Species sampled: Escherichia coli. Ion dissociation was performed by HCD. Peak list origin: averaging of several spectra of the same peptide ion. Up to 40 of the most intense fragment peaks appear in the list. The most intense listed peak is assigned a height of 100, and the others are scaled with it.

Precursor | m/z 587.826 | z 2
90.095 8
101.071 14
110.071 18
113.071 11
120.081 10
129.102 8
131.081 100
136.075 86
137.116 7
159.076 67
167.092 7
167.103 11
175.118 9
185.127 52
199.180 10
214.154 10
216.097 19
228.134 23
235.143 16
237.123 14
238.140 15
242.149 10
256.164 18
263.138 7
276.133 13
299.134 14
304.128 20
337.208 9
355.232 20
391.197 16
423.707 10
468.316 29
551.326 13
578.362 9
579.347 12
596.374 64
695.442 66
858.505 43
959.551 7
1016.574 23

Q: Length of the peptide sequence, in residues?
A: Length: 11 residues.

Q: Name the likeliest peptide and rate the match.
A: SAGTYVQIVAR[Label:13C(6)15N(4)]
Chance of being right: 99%

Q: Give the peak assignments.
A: imm Q = 101.071, a2+ = 131.081, imm Y = 136.075, b2+ = 159.076, y1+ = 185.127, internal QI-CO = 214.154, b3+ = 216.097, internal VQ = 228.134, internal YV-CO = 235.143, internal QI = 242.149, y2+ = 256.164, internal YV = 263.138, b4-H2O+ = 299.134, y3+ = 355.232, internal YVQ = 391.197, y4+ = 468.316, y5-NH3+ = 579.347, y5+ = 596.374, y6+ = 695.442, y7+ = 858.505, y8+ = 959.551, y9+ = 1016.574

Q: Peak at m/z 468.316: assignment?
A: The identity of the m/z 468.316 peak is y4+: the last 4 residues (IVAR), charge 1+.